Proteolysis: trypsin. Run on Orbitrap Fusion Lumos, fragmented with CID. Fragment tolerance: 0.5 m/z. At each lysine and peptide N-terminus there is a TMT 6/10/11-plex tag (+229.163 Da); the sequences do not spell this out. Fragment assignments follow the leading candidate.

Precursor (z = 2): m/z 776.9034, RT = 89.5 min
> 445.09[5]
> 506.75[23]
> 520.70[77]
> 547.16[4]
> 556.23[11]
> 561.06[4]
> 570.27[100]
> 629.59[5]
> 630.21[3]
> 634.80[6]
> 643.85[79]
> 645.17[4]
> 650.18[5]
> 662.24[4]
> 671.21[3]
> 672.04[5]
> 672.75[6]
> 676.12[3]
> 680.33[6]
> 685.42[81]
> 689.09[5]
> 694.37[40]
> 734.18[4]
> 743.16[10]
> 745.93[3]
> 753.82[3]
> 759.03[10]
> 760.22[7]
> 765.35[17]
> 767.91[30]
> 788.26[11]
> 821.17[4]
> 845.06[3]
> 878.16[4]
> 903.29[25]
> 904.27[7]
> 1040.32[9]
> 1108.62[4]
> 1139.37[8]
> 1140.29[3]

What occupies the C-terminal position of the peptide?
Phenylalanine, F.

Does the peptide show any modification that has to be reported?
None to report.

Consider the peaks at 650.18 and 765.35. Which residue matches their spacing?
The difference is 115.17, which corresponds to aspartate (D), residue mass 115.03.

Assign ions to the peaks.
445.09 (b2), 520.70 (b7(2+)), 570.27 (b8(2+)), 643.85 (b9(2+)), 650.18 (y5), 671.21 (b4-H2O), 672.04 (b4-NH3), 689.09 (b4), 694.37 (b10(2+)), 765.35 (y6), 767.91 (prec-H2O(2+)), 788.26 (b5), 903.29 (b6), 904.27 (b6 isotope), 1040.32 (b7), 1139.37 (b8), 1140.29 (b8 isotope)

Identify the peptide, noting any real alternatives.
SQPFVDHVFTF
Reliability: 99%
Alternatives: nothing close

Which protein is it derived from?
Ribosome biogenesis protein BRX1 homolog (BRIX1, Q8TDN6), residues 198 to 208.

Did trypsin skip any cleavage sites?
Missed sites: 0.

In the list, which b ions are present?
b2, b4, b5, b6, b7, b8, b9 and b10.

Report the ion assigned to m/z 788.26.
Peak at m/z 788.26, assigned b5: the first 5 residues (SQPFV), charge 1+.